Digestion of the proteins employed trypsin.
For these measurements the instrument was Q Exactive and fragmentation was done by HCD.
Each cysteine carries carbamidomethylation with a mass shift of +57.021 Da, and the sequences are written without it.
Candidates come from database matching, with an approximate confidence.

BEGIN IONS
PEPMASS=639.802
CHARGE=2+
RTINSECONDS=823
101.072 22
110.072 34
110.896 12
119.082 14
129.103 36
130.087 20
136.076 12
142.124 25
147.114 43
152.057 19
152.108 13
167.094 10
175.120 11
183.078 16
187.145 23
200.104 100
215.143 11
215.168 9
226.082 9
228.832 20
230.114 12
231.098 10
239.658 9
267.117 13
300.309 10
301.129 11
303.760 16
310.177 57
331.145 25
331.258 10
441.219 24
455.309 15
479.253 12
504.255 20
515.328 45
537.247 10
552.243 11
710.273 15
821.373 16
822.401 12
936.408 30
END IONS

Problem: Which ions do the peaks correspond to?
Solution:
m/z 101.07: imm. Q
m/z 110.07: imm. H
m/z 129.10: y(1)-18
m/z 130.09: y(1)-17
m/z 136.08: imm. Y
m/z 147.11: y(1)
m/z 187.15: a(2)
m/z 215.14: b(2)
m/z 310.18: y(2)
m/z 504.26: y(4)
m/z 821.37: y(7)
m/z 936.41: y(8)

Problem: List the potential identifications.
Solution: LTQDSTEGHYK - confident, 99%

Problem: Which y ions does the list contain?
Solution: y1, y2, y4, y7 and y8.

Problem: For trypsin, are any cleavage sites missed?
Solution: No.

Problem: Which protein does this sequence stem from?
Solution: LD25575p (P58IPK, Q9VHA8), residues 220 to 230.